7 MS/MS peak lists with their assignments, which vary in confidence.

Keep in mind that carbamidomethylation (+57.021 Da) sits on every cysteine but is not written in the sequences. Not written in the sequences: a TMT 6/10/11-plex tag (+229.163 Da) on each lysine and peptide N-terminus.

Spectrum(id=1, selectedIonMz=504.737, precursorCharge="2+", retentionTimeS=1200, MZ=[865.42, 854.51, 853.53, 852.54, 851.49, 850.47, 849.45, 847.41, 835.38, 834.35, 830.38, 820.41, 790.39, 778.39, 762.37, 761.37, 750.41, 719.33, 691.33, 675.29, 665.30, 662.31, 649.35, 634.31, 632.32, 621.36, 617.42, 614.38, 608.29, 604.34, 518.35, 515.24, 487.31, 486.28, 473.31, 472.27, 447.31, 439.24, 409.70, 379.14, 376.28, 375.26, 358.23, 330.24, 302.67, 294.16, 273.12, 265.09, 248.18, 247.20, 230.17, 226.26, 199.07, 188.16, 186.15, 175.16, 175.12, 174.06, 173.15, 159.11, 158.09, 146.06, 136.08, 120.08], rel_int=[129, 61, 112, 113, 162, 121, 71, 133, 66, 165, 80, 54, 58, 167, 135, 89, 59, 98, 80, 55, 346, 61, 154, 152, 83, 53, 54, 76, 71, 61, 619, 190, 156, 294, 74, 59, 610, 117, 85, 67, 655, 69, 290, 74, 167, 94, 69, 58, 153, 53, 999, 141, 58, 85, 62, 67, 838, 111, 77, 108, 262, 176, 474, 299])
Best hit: no confident match
Neutral mass: 1007.459 Da

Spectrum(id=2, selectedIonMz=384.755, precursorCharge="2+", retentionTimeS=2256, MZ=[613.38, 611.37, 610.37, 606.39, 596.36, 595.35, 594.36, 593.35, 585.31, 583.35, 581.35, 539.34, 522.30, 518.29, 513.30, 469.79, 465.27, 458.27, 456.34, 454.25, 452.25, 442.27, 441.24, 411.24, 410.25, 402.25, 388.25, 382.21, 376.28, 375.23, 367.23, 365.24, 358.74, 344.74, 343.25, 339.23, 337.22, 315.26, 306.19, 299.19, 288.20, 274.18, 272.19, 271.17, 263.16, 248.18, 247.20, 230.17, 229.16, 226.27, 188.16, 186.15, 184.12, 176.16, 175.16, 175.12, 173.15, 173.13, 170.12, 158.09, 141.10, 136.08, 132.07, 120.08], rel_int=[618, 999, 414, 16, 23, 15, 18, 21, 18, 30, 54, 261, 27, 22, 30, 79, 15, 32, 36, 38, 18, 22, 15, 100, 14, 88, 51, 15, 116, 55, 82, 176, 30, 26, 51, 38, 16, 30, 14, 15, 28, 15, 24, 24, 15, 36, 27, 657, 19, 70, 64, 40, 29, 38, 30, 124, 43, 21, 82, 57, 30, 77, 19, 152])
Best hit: unassigned
Neutral mass: 767.495 Da

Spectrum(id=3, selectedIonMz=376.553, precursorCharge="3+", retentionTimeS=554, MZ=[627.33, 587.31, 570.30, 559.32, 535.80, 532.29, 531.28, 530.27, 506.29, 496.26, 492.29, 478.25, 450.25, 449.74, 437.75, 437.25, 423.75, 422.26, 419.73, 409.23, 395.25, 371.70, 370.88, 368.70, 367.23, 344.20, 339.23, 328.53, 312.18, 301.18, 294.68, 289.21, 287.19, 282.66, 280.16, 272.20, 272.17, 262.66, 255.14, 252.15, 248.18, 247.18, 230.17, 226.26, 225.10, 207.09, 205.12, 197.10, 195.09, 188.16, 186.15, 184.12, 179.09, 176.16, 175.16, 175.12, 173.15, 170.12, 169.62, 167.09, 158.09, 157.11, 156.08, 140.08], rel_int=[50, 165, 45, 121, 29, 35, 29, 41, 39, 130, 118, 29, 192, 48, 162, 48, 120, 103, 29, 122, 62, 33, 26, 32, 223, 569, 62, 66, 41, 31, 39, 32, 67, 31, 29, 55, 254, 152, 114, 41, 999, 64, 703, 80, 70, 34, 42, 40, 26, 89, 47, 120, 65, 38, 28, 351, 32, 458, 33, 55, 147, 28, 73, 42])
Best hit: unknown
Neutral mass: 1126.637 Da

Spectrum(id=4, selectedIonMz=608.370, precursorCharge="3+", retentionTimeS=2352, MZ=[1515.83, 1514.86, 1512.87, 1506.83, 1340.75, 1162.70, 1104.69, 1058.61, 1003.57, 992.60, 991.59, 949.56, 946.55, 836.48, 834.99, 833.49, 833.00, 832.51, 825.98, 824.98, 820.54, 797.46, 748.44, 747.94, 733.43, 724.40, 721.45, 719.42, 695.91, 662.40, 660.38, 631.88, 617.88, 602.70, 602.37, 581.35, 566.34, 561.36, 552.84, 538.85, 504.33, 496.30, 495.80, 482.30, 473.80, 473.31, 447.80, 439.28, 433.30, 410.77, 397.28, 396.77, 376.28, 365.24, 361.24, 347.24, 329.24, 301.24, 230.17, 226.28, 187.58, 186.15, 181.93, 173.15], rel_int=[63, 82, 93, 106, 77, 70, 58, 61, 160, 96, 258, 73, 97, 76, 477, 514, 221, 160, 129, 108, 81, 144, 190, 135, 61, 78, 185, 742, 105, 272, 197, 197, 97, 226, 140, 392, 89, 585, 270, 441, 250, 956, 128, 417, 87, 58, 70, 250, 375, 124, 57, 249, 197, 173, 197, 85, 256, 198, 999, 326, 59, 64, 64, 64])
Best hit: not identified
Neutral mass: 1822.088 Da

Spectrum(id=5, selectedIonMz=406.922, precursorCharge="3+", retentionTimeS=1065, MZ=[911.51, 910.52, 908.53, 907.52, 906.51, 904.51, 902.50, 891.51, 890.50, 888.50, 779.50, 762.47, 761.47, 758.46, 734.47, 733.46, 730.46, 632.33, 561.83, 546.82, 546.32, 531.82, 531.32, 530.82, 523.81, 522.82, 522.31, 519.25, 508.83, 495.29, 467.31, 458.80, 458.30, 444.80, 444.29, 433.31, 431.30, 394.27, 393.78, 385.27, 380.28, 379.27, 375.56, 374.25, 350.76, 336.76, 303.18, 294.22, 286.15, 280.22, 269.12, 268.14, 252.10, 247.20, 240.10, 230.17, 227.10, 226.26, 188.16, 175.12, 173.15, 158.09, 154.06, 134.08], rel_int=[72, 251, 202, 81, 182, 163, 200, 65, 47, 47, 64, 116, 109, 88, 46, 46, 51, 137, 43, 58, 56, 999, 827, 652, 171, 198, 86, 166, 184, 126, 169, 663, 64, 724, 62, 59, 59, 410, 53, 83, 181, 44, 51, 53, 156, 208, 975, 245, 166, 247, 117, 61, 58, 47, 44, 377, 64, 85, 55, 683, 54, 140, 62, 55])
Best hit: no peptide assigned
Neutral mass: 1217.744 Da

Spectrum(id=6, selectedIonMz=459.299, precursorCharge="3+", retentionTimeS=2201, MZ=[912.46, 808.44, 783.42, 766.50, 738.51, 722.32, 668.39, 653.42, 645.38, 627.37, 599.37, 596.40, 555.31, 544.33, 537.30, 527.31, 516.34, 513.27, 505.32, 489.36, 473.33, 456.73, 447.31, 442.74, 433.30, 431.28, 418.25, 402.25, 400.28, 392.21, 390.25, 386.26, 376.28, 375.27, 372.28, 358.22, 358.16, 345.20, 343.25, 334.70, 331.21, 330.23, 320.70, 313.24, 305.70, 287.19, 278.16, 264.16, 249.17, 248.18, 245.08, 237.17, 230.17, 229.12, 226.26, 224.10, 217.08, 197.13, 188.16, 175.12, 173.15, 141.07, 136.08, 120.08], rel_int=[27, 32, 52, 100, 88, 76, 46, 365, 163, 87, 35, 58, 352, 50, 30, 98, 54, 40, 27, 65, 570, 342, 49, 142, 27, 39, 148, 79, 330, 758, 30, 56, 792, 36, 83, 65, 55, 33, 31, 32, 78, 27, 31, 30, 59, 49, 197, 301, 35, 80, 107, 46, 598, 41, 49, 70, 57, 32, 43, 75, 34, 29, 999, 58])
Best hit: unassigned
Neutral mass: 1374.875 Da

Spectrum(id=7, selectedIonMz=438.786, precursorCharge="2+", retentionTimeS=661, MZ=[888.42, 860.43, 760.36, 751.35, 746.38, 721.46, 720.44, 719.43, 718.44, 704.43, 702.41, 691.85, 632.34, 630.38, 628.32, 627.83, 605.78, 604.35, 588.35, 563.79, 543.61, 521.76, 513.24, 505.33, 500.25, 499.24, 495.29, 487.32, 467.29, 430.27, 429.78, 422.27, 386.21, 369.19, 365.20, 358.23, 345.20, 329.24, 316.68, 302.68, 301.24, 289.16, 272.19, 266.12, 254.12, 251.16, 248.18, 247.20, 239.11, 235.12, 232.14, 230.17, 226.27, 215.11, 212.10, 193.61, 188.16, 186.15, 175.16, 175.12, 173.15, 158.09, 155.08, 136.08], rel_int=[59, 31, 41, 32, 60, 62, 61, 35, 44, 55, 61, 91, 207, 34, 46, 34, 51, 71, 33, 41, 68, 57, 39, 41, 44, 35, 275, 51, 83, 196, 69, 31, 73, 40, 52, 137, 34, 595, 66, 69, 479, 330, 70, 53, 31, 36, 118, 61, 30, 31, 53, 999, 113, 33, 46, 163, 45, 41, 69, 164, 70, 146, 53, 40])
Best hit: unidentified
Neutral mass: 875.557 Da

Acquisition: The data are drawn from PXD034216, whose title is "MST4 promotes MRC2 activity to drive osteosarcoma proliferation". The material is from Homo sapiens. Experimental condition: strain: SaOS-2; material: osteosarcoma cells; tmt mix: MST4 overexpression and empty vector control, three replicates each. The proteins had been digested by trypsin. These are HCD spectra acquired on Orbitrap Fusion.